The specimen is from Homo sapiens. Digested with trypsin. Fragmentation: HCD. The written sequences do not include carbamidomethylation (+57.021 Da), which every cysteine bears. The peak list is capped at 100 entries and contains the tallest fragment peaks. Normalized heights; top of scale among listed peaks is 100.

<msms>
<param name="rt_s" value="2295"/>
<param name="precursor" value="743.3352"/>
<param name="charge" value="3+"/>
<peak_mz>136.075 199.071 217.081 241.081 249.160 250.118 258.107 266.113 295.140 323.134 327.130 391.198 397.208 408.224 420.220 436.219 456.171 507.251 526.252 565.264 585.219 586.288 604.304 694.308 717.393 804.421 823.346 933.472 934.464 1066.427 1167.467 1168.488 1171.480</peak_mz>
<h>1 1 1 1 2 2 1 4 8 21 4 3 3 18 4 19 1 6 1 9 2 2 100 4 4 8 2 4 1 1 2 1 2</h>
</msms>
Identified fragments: {"y4": 420.220, "y5 +S": 507.251, "y6 +P": 604.304, "y7 +L": 717.393, "y8 +S": 804.421, "y9 +E": 933.472, "b3 +(pyro)-QGP": 266.113, "b4 +G": 323.134, "b5 +L": 436.219, "b6 +E": 565.264, "b7 +E": 694.308, "b8 +E": 823.346, "b10 +QD": 1066.427, "y6-H2O": 586.288, "a4": 295.140, "a5": 408.224, "DT-H2O internal": 199.071, "DT internal": 217.081, "EQ internal": 258.107, "PGLE internal": 397.208, "PGLEE internal": 526.252}
First choice: (pyro)-QGPGLEEEQDTQESLPSSTGR (confident)
Modified residues: cyclisation to pyroglutamate on the N-terminus | Molecular formula: C90H142N26O40 | Bond coverage: 13 of 20 | Protein match: Serine/threonine-protein kinase SIK1 (SIK1, P57059) | Position in protein: 450-470 | Species: Homo sapiens | Residues the ladder does not order: Q1-P3, Q9-D10, T11-Q12, S18-R21